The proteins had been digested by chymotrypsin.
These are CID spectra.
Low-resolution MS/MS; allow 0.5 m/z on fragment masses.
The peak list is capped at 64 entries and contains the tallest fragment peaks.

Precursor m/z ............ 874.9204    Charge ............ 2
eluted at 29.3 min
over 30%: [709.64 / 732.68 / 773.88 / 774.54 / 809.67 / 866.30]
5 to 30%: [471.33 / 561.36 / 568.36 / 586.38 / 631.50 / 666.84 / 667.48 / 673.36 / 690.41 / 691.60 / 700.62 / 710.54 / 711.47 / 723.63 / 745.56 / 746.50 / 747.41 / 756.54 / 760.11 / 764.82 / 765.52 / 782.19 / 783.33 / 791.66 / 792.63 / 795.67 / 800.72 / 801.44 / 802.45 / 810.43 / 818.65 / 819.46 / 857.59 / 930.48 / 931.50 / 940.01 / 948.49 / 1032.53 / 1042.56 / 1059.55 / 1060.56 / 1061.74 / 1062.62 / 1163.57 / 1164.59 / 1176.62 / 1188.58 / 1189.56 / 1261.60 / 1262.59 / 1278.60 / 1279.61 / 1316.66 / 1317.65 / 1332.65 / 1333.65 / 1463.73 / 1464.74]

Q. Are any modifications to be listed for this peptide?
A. None to report.

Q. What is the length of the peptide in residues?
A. 15 residues in total.

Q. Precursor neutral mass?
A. Using (m/z − 1.00728) × 2, the mass is 1747.826 Da.

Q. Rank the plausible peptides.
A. WVGKDSQEEEKTEAL (confidence 99%)

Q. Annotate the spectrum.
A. b4 at 471.33 | y5 at 561.36 | b5-18 at 568.36 | b5 at 586.38 | y6 at 690.41 | b12^2 at 709.64 | y13^2 at 732.68 | b13^2 at 773.88 | y14^2 at 782.19 | b7 at 801.44 | b14^2 at 809.67 | y7 at 819.46 | precursor-18^2 at 866.30 | b8 at 930.48 | y8 at 948.49 | b9-17 at 1042.56 | b9 at 1059.55 | b9+i at 1060.56 | y10 at 1163.57 | y10+i at 1164.59 | b10 at 1188.58 | b10+i at 1189.56 | y11-17 at 1261.60 | y11-17+i at 1262.59 | y11 at 1278.60 | y11+i at 1279.61 | b11 at 1316.66 | b11+i at 1317.65 | y13 at 1463.73 | y13+i at 1464.74